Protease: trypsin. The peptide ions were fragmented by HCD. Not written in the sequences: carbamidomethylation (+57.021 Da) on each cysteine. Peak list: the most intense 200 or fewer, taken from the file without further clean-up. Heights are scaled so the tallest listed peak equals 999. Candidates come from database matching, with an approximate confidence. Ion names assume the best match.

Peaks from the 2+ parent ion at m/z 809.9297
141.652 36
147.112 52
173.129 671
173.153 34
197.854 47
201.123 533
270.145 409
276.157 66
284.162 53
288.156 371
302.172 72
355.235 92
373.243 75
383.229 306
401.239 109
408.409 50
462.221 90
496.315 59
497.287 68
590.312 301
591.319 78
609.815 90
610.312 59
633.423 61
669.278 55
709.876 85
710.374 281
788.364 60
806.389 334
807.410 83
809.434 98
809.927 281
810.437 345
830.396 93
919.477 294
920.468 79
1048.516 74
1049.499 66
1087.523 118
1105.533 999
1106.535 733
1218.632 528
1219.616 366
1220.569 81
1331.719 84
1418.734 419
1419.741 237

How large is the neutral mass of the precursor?
1617.845 Da, the result of (m/z minus 1.00728) times 2.

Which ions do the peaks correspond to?
147.112 → y1
276.157 → y2
462.221 → y4
590.312 → y5
806.389 → y7
919.477 → y8
1048.516 → y9
1105.533 → y10
1218.632 → y11
609.815 → y11(2+)
1331.719 → y12
1418.734 → y13
709.876 → y13(2+)
201.123 → b2
288.156 → b3
401.239 → b4
788.364 → y7-H2O
1087.523 → y10-H2O
270.145 → b3-H2O
383.229 → b4-H2O
496.315 → b5-H2O
173.129 → a2
373.243 → a4
809.927 → precursor(2+)
591.319 → y5 13C
610.312 → y11(2+) 13C
1106.535 → y10 13C
1419.741 → y13 13C

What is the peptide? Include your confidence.
TVSLLGEITDKGEEK
How sure: 0.99
Other candidates: none